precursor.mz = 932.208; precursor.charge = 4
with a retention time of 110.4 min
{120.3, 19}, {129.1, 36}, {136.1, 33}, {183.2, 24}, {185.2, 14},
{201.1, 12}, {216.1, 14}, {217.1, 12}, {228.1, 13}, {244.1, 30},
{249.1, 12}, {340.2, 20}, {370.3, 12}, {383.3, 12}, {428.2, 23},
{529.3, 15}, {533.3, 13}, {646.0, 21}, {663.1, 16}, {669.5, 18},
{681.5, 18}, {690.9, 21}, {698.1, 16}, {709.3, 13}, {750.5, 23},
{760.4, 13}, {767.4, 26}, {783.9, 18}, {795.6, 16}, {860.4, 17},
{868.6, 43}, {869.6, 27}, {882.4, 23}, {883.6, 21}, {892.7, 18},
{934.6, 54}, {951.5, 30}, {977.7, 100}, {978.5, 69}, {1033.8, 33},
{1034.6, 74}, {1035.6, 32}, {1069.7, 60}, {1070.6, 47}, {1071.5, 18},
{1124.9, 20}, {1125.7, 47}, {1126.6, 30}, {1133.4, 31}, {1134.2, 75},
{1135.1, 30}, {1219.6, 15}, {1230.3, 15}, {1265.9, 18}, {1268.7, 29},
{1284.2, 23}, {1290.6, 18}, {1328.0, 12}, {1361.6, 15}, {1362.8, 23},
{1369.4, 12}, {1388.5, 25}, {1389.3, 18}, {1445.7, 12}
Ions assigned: Imm-F 120.3, y1-H2O 129.1, b3-H2O or y2-H2O 228.1, y3 383.3, b5-H2O 428.2, b6-H2O 529.3, b13²⁺ 681.5, y11²⁺ 709.3, y6 767.4, y14²⁺ 868.6, y7 882.4, b9 951.5, y16²⁺ 977.7, y17²⁺ 1033.8, y18²⁺ or b20²⁺ 1069.7, y19²⁺ 1133.4, b12 1290.6, b13 1361.6, y24²⁺ 1388.5
Plausible peptides:
  GMGTVTFEQPIEAVQAISMFNGQFLFDRPMHVK, 90%
PTMs: none
Theoretical neutral mass: 3724.8204 Da
Bond coverage: 11 of 32
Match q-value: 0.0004
Precursor neutral mass: 3724.803 Da

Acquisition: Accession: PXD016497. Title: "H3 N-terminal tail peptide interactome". Sample: Xenopus laevis. Streptavidin beads carrying biotinylated H3.3 tail peptides incubated with interphase or mitotic egg extracts, washed, on-bead trypsin/LysC digestion, C18 StageTip desalting; RSLCnano nanoLC coupled to an Orbitrap Fusion Tribrid; Sequest HF search (Proteome Discoverer). Conditions of this sample: material: egg extract; extract: biotinylated H3.3 N-terminal tail peptide pull-down, streptavidin beads. The proteins underwent trypsin digestion. Ion dissociation was performed by HCD. The fragment scans are low resolution (about ±0.5 m/z).